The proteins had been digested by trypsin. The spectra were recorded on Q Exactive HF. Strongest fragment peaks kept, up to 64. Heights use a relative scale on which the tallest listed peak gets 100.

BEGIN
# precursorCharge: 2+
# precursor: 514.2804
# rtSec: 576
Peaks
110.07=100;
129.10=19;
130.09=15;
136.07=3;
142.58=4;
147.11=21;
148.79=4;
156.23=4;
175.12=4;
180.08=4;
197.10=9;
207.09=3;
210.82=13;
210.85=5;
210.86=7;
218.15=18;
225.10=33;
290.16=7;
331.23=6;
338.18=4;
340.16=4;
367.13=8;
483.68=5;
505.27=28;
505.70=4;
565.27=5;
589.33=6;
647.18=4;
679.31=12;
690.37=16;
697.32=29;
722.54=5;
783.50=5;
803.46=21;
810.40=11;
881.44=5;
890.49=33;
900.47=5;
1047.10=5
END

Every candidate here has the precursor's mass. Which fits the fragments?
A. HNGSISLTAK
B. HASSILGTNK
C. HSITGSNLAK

HSITGSNLAK (C). Matched ions (b and y): 5 for A, 3 for B and 12 for C.

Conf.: near certain, 99%
Peak assignments: y1 147.11, y2 218.15, y3 331.23, y6 589.33, y7 690.37, y8 803.46, y9 890.49, b2 225.10, b3 338.18, b7 697.32, b8 810.40, b9 881.44, y1-H2O 129.10, y1-NH3 130.09, b2-H2O 207.09, b6-H2O 565.27, b7-H2O 679.31, b7-H2O++ 340.16, a2 197.10, p-H2O++ 505.27, immonium H 110.07